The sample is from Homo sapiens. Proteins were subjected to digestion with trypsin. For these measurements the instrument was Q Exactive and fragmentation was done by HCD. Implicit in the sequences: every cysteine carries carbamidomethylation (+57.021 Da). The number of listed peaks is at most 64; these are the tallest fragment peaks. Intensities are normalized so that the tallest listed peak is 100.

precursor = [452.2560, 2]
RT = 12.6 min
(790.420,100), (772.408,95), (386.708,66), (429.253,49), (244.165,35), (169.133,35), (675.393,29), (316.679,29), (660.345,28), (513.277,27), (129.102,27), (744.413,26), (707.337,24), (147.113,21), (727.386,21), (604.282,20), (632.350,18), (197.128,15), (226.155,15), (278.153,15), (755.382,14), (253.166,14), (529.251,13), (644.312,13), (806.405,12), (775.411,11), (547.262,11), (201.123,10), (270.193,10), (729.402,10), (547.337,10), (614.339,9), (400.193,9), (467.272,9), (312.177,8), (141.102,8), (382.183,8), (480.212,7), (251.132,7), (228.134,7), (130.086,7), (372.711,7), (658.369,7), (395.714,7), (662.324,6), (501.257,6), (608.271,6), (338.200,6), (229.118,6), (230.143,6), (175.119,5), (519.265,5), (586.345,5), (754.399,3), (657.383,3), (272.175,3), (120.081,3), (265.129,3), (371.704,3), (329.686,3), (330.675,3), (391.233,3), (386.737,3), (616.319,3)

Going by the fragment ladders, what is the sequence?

The precursor's neutral mass is 902.497 Da, given m/z 452.2560 and charge 2+.

Start at 19.018 (water plus a proton) and follow the y series from the C-terminus:
y1 147.113: +128.095 = K
y2 244.165: +97.052 = P
y3 391.233: +147.068 = F
y4 547.337: +156.104 = R
y5 675.393: +128.056 = Q
y6 790.420: +115.027 = perhaps D
Whole peptide (MH+) minus the last y ion: 113.08 = L/I

The b-ion series, read from the N-terminus, with a start of 1.007 (one proton):
b2 229.118: +228.111 = a gap consistent with D + L/I, or E + V, or M + P
b4 513.277: +284.159 = a gap consistent with Q + R
b5 660.345: +147.068 = F
Whole peptide (MH+, less water) minus the last b ion: 225.15 = a gap consistent with K + P

Sequence with mass gaps: L[115.027]QRFPK. Leu and Ile weigh the same, so both are written L.

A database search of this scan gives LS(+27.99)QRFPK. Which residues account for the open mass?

115.027 = S(+27.99) (calculated 115.027)
The whole peptide comes to 902.497 Da, against 902.497 measured.

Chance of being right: 0.90
What each peak is: y1 147.113, y2 244.165, y3 391.233, y4 547.337, y5 675.393, y5++ 338.200, y6 790.420, y6++ 395.714, b2 229.118, b4 513.277, b5 660.345, b5++ 330.675, y1-H2O 129.102, y1-NH3 130.086, y2-H2O 226.155, y5-NH3 658.369, y5-NH3++ 329.686, y6-H2O 772.408, y6-H2O++ 386.708, a2 201.123, a5 632.350, int S(+27.99)QR-H2O 382.183, int S(+27.99)QR 400.193, int S(+27.99)QRF 547.262, imm F 120.081